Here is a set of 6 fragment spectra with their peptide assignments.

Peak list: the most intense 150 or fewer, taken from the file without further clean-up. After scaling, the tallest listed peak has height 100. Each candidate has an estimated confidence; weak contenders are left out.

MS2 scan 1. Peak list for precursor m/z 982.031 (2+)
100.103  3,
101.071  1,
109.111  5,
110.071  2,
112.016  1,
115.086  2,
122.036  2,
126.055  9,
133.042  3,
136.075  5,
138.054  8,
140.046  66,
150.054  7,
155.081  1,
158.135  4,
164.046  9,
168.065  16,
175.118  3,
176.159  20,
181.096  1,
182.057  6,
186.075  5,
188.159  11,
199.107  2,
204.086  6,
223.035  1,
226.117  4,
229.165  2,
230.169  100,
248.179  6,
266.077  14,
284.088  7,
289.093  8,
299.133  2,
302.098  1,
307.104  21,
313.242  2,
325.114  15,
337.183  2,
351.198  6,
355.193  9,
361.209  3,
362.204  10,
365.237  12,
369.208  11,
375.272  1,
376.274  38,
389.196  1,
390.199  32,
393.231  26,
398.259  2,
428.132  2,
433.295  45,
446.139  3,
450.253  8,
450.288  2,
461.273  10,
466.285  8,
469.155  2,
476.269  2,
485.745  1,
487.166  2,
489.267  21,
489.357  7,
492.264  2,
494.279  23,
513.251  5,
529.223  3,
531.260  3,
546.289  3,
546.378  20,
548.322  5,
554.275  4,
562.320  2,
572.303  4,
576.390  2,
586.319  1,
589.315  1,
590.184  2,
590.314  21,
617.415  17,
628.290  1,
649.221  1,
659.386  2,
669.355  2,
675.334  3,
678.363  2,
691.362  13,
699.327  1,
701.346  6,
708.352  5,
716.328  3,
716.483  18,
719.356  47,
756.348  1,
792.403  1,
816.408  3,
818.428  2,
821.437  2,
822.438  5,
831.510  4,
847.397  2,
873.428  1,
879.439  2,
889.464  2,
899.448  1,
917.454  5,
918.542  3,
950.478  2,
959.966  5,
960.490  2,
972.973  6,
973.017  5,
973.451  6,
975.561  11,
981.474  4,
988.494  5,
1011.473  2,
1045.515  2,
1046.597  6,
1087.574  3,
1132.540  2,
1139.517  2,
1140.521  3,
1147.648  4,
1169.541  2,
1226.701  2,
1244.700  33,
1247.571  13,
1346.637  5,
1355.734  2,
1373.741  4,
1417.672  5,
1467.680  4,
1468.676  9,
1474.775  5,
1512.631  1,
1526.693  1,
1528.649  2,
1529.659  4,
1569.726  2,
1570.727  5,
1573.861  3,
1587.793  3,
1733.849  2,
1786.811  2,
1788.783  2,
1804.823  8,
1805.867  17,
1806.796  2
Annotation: 376.274 = y1 +K(tmt), 489.357 = y2 +I, 546.378 = y3 +G, 617.415 = y4 +A, 716.483 = y5 +V, 831.510 = y6 +D, 918.542 = y7 +S, 975.561 = y8 +G, 1046.597 = y9 +A, 1147.648 = y10 +T, 1244.700 = y11 +P, 1373.741 = y12 +E, 1474.775 = y13 +T, 1573.861 = y14 +V, 390.199 = b1 +(tmt)-C(cam), 489.267 = b2 +V, 590.314 = b3 +T, 719.356 = b4 +E, 816.408 = b5 +P, 917.454 = b6 +T, 988.494 = b7 +A, 1045.515 = b8 +G, 1132.540 = b9 +S, 1247.571 = b10 +D, 1346.637 = b11 +V, 1417.672 = b12 +A, 1587.793 = b14 +GI, 1355.734 = y12-H2O, 678.363 = y12-H2O++, 572.303 = b3-H2O, 701.346 = b4-H2O, 899.448 = b6-H2O, 362.204 = a1, 461.273 = a2, 562.320 = a3, 691.362 = a4, 889.464 = a6, 973.017 = precursor-H2O++, 529.223 = int PTAGSD, 133.042 = C(cam) immonium, 230.169 = whole tag
Peptide call: (tmt)-C(cam)VTEPTAGSDVAGIK(tmt)
Estimated probability: 0.99
Modifications: a TMT 6/10/11-plex tag on the N-terminus, carbamidomethylation on C1 and a TMT 6/10/11-plex tag on K15; Chemical formula: C78[13C]8H145N19[15N]2O28S

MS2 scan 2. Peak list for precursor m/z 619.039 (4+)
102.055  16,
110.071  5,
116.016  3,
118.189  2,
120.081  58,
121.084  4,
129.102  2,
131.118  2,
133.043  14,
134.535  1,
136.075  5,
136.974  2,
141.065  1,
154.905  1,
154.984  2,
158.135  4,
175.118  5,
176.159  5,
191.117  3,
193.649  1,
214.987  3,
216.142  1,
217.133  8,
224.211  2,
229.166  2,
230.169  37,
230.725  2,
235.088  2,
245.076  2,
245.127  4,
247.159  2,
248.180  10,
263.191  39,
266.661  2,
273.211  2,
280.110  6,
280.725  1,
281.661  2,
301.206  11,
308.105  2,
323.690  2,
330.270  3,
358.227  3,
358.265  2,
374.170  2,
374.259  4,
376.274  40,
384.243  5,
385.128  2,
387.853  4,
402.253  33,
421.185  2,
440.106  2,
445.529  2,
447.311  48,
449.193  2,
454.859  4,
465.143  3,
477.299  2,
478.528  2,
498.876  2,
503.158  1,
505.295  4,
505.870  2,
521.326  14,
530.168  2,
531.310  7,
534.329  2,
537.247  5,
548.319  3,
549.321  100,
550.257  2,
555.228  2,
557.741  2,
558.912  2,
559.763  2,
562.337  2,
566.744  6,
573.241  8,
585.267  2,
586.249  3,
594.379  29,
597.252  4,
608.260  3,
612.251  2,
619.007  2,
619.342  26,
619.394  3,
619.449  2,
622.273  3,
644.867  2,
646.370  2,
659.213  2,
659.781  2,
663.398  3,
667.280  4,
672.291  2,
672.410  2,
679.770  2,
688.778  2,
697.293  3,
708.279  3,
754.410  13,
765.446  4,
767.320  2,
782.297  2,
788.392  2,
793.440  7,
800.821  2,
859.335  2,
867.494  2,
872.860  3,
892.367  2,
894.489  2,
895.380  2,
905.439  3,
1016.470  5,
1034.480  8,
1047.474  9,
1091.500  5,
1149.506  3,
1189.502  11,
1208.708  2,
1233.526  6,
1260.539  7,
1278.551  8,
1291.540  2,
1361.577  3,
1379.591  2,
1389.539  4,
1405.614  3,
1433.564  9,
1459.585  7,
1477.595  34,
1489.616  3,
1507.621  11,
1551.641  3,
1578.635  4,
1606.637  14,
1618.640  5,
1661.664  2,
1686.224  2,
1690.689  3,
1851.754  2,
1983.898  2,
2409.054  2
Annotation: 376.274 = y1 +K(tmt), 447.311 = y2 +A, 594.379 = y3 +F, 754.410 = y4 +C(cam), 867.494 = y5 +I, 1034.480 = y6 +E(ca), 1149.506 = y7 +D, 1278.551 = y8 +E, 697.293 = y9++ +D, 1551.641 = y11 +GT, 301.206 = b1 +(tmt)-A, 402.253 = b2 +T, 549.321 = b3 +F, 646.370 = b4 +P, 793.440 = b5 +F, 1606.637 = b12, 358.265 = y1-H2O, 1016.470 = y6-H2O, 566.744 = y7-NH3++, 1260.539 = y8-H2O, 688.778 = y9-NH3++, 1477.595 = y10-NH3, 767.320 = y11-H2O++, 384.243 = b2-H2O, 531.310 = b3-H2O, 273.211 = a1, 374.259 = a2, 521.326 = a3, 765.446 = a5, 1578.635 = a12, 217.133 = int FP-CO, 245.076 = int DE, 245.127 = int FP, 280.110 = int C(cam)F-CO, 308.105 = int C(cam)F, 374.170 = int PFE, 102.055 = E immonium, 120.081 = F immonium, 133.043 = C(cam) immonium, 230.169 = whole tag, 121.084 = F immonium 13C
Peptide call: (tmt)-ATFPFEGTDEDEIC(cam)FAK(tmt) + a calcium ion in place of two protons (+37.947 Da) (site open)
Estimated probability: 0.90

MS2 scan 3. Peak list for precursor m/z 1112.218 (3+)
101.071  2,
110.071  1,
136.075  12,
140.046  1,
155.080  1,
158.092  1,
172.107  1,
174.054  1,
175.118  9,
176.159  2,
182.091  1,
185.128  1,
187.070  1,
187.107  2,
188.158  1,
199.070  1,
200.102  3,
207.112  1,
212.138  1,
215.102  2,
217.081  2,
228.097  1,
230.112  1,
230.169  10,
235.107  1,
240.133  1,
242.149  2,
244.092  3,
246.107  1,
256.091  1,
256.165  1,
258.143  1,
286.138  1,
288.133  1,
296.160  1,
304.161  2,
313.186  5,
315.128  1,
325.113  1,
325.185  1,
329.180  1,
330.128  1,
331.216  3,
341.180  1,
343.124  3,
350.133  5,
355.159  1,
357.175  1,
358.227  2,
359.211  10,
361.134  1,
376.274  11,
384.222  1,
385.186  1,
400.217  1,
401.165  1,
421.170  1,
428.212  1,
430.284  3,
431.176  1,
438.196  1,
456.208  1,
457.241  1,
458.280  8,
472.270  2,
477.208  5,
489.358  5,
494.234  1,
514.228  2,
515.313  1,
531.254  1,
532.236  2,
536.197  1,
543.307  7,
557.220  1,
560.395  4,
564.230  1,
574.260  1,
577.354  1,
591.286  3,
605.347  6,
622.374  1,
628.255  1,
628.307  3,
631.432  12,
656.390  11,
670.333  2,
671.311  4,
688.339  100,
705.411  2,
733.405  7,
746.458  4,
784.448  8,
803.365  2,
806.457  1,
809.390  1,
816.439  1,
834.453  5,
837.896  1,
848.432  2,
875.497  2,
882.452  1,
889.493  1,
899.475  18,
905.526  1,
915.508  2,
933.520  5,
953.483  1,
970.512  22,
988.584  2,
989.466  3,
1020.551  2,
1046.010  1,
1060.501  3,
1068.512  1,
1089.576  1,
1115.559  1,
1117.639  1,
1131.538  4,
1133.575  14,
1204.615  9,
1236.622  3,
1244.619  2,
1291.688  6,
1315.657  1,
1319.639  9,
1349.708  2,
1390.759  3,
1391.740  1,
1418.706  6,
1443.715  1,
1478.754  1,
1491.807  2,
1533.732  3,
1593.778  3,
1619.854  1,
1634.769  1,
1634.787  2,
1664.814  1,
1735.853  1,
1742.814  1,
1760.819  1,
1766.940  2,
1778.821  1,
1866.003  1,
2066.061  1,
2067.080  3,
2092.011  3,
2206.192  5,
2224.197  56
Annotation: 175.118 = y1 +R, 304.161 = y2 +E, 494.234 = y3 +W(kyn), 591.286 = y4 +P, 688.339 = y5 +P, 803.365 = y6 +D, 989.466 = y8 +SV, 1060.501 = y9 +A, 1131.538 = y10 +A, 1244.619 = y11 +L, 1315.657 = y12 +A, 1443.715 = y13 +Q, 358.227 = b1 +(tmt)-Q, 472.270 = b2 +N, 543.307 = b3 +A, 656.390 = b4 +L, 784.448 = b5 +Q, 899.475 = b6 +D, 970.512 = b7 +A, 1133.575 = b8 +Y, 1204.615 = b9 +A, 1319.639 = b10 +D, 1418.706 = b11 +V, 1533.732 = b12 +D, 1634.787 = b13 +T, 1778.821 = b15 +GS, 158.092 = y1-NH3, 477.208 = y3-NH3, 574.260 = y4-NH3, 670.333 = y5-H2O, 671.311 = y5-NH3, 882.452 = b6-NH3, 953.483 = b7-NH3, 1115.559 = b8-H2O, 1760.819 = b15-H2O, 515.313 = a3, 172.107 = int QA-CO, 185.128 = int AL, 187.070 = int DA, 187.107 = int SV, 199.070 = int DT-H2O, 200.102 = int QA, 207.112 = int AY-CO, 215.102 = int DV, 217.081 = int DT, 228.097 = int TGS-H2O, 230.112 = int AAS, 235.107 = int AY, 240.133 = int GSI-H2O, 242.149 = int LQ, 244.092 = int QD, 246.107 = int TGS, 256.165 = int ALA, 258.143 = int GSI, 286.138 = int ADV, 288.133 = int PW(kyn), 313.186 = int ALQ, 315.128 = int QDA, 329.180 = int SIQ, 330.128 = int DVD, 350.133 = int DAY, 357.175 = int LQD, 361.134 = int DTGS, 384.222 = int QALA, 385.186 = int PPW(kyn), 400.217 = int SIQA, 401.165 = int ADVD, 421.170 = int DAYA, 428.212 = int ALQD, 431.176 = int DVDT, 514.228 = int PPW(kyn)E, 101.071 = Q immonium, 136.075 = Y immonium, 230.169 = whole tag
Peptide call: (tmt)-QNALQDAYADVDTGSIQALAASVDPPW(kyn)ER
Estimated probability: 0.90
Modifications: a TMT 6/10/11-plex tag on the N-terminus and oxidation to kynurenine on W27; Chemical formula: C141[13C]4H225N38[15N]O51

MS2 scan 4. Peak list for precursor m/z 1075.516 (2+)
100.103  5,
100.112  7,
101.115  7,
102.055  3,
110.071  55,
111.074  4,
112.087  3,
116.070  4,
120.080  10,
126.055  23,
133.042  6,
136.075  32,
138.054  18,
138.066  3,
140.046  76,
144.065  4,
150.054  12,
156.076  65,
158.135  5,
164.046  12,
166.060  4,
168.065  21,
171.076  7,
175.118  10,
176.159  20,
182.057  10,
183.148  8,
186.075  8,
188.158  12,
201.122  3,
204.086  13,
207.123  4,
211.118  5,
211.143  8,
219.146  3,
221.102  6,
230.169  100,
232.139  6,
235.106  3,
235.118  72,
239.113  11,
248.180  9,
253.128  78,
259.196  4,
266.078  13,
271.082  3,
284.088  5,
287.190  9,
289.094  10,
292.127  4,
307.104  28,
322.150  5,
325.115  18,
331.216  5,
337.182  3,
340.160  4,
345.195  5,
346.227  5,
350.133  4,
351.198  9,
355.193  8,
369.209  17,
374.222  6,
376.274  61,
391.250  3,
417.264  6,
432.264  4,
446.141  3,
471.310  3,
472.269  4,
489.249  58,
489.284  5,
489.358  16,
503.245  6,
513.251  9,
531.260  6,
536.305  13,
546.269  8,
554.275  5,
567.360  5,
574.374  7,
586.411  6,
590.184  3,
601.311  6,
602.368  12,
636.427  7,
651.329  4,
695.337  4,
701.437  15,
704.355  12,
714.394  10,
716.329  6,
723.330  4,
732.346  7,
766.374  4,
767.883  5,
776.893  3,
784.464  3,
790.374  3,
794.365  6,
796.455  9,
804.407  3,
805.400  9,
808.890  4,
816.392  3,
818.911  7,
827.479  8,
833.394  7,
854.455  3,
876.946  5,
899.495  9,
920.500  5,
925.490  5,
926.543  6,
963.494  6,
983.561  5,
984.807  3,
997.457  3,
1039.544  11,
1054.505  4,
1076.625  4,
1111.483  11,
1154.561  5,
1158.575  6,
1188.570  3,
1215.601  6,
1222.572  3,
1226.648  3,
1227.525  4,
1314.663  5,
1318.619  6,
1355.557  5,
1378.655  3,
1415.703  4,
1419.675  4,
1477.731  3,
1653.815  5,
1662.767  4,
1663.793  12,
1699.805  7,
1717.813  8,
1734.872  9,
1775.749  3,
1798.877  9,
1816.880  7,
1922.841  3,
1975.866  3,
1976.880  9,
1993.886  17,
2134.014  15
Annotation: 376.274 = y1 +K(tmt), 489.358 = y2 +L, 636.427 = y3 +F, 796.455 = y4 +C(cam), 925.490 = y5 +E, 1039.544 = y6 +N, 1154.561 = y7 +D, 287.190 = b1 +(tmt)-G, 374.222 = b2 +S, 489.249 = b3 +D, 546.269 = b4 +G, 732.346 = b5 +W, 833.394 = b6 +T, 1111.483 = b8 +YD, 794.365 = y10-NH3++, 259.196 = a1, 346.227 = a2, 704.355 = a5, 805.400 = a6, 102.055 = E immonium, 120.080 = F immonium, 133.042 = C(cam) immonium, 136.075 = Y immonium, 230.169 = whole tag
Peptide call: (tmt)-GSDGWTYDNEC(cam)FLK(tmt)
Estimated probability: 0.99
Modifications: a TMT 6/10/11-plex tag on the N-terminus, carbamidomethylation on C11 and a TMT 6/10/11-plex tag on K14; Chemical formula: C90[13C]8H142N20[15N]2O30S

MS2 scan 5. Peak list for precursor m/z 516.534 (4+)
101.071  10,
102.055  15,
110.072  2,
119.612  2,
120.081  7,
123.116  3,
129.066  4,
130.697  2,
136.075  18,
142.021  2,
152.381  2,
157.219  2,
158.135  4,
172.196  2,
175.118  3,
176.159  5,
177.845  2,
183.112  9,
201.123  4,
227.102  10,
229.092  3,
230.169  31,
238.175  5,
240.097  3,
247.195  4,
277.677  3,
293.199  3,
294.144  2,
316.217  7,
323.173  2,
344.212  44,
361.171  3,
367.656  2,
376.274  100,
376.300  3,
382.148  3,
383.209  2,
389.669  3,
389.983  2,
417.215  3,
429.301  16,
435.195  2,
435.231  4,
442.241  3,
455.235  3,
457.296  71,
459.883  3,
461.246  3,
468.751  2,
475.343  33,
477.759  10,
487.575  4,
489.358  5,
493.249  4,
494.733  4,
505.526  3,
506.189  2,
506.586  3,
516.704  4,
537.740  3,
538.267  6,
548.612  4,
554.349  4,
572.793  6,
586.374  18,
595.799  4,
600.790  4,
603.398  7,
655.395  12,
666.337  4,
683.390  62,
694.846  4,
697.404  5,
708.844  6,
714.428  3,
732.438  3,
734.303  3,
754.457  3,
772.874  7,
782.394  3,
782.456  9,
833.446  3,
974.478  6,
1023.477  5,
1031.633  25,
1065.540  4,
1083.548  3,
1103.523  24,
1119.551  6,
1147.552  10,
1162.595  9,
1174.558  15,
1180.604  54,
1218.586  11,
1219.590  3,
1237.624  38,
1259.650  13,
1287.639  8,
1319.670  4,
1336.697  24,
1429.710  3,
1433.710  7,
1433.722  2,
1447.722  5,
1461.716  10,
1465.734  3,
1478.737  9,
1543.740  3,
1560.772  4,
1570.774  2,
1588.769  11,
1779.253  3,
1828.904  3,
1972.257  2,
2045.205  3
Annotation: 376.274 = y1 +K(tmt), 475.343 = y2 +V, 238.175 = y2++, 603.398 = y3 +Q, 732.438 = y4 +E, 1083.548 = y7 +E(ca)AL, 1180.604 = y8 +P, 344.212 = b1 +(tmt)-N, 457.296 = b2 +L, 554.349 = b3 +P, 683.390 = b4 +E, 782.456 = b5 +V, 1147.552 = b8 +TPE(ca), 1218.586 = b9 +A, 1588.769 = b12 +LEQ, 586.374 = y3-NH3, 714.428 = y4-H2O, 1065.540 = y7-H2O, 1162.595 = y8-H2O, 316.217 = a1, 429.301 = a2, 655.395 = a4, 1119.551 = a8, 1560.772 = a12, 183.112 = int VT-H2O, 201.123 = int VT, 227.102 = int PE, 101.071 = Q immonium, 102.055 = E immonium, 230.169 = whole tag, 1219.590 = b9 13C
Peptide call: (tmt)-NLPEVTPEALEQVK(tmt), carrying a calcium ion in place of two protons (+37.947 Da) at an undetermined site
Estimated probability: 0.90

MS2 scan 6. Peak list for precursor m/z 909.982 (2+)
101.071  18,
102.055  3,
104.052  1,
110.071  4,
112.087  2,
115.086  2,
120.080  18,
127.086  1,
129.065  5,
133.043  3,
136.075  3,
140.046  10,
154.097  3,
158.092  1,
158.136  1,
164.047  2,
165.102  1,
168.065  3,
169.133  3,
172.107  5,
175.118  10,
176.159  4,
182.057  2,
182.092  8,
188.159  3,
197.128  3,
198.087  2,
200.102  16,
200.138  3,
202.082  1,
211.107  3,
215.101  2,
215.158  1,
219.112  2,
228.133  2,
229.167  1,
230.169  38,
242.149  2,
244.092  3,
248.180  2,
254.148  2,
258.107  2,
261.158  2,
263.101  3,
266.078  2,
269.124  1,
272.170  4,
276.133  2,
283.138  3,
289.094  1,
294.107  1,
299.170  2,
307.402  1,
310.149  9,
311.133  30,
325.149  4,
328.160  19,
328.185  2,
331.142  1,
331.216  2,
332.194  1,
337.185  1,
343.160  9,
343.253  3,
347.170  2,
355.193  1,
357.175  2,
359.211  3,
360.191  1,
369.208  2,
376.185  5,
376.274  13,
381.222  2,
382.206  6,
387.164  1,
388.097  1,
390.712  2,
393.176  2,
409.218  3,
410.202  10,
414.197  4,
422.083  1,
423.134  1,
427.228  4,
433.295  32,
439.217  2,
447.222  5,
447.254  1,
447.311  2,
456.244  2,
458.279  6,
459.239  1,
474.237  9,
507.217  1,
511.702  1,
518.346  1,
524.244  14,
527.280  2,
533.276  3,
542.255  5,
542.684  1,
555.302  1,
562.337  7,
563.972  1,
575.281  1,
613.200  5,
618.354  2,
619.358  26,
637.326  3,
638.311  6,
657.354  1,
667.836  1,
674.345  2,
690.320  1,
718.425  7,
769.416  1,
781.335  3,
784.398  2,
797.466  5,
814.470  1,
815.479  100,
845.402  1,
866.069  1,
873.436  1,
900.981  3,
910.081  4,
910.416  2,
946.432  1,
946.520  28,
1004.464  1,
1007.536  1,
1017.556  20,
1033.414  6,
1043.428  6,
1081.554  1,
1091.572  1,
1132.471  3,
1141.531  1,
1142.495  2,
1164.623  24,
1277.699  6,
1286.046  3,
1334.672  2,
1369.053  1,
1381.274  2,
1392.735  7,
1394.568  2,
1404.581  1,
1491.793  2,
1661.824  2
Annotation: 376.274 = y1 +K(tmt), 433.295 = y2 +G, 562.337 = y3 +E, 619.358 = y4 +G, 718.425 = y5 +V, 815.479 = y6 +P, 946.520 = y7 +M, 1017.556 = y8 +A, 1164.623 = y9 +F, 1277.699 = y10 +I, 1392.735 = y11 +D, 1491.793 = y12 +V, 200.102 = b2 +QA, 328.160 = b3 +Q, 427.228 = b4 +V, 542.255 = b5 +D, 873.436 = b8 +IFA, 797.466 = y6-H2O, 182.092 = b2-H2O, 310.149 = b3-H2O, 311.133 = b3-NH3, 409.218 = b4-H2O, 410.202 = b4-NH3, 524.244 = b5-H2O, 637.326 = b6-H2O, 638.311 = b6-NH3, 784.398 = b7-H2O, 101.071 = a1, 172.107 = a2, 900.981 = precursor-H2O++, 169.133 = int PV-CO, 197.128 = int PV, 200.138 = int QV-CO, 215.101 = int VD, 219.112 = int FA, 228.133 = int QV, 244.092 = int GEG, 254.148 = int PVG, 261.158 = int IF, 299.170 = int AQV, 328.185 = int VDI, 332.194 = int IFA, 343.160 = int QVD, 376.185 = int DIF, 414.197 = int AQVD, 447.222 = int DIFA, 456.244 = int QVDI, 102.055 = E immonium, 104.052 = M immonium, 120.080 = F immonium, 230.169 = whole tag
Peptide call: QAQVDIFAMPVGEGK(tmt)
Estimated probability: 0.99
Modifications: a TMT 6/10/11-plex tag on K15; Chemical formula: C78[13C]4H132N19[15N]O24S

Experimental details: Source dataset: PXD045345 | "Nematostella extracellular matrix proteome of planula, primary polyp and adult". Taxonomy: Nematostella vectensis. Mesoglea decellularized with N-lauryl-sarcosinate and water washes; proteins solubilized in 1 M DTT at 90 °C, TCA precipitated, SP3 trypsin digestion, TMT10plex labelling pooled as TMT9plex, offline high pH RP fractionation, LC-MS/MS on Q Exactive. The protease used was trypsin. Acquisition instrument: Q Exactive.